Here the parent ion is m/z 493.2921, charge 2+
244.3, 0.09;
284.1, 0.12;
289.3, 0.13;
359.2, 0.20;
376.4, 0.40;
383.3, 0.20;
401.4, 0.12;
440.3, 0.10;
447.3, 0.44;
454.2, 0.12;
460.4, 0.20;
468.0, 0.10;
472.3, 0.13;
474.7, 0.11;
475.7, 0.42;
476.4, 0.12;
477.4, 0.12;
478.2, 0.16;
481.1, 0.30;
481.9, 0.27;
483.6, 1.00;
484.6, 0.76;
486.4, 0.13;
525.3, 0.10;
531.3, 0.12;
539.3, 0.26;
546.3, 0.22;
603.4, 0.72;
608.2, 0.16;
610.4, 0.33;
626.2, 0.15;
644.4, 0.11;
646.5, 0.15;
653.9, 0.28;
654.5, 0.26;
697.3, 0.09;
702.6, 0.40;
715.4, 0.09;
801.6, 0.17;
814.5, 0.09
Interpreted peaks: 289.3 = y2 +NR | 376.4 = y3 +S | 447.3 = y4 +A | 546.3 = y5 +V | 603.4 = y6 +G | 702.6 = y7 +V | 801.6 = y8 +V | 401.4 = y8(2+) | 284.1 = b3 +ALV | 383.3 = b4 +V | 440.3 = b5 +G | 539.3 = b6 +V | 610.4 = b7 +A | 359.2 = y3-17
Best match: ALVVGVASNR, 99%
Chemical formula: C42H76N14O13; Calculated monoisotopic mass: 984.5716 Da; Mass error: -2.0 ppm; Bonds covered: 7 of 9; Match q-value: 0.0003; Measured neutral mass: 984.570 Da; Residues whose order the peaks leave open: A1-L2, N9-R10

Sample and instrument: Organisms in this study: Bathymodiolus thermophilus and Bathymodiolus azoricus. Experimental condition: material: gill tissue. Proteins were subjected to digestion with trypsin. Low-resolution MS/MS; allow 0.5 m/z on fragment masses.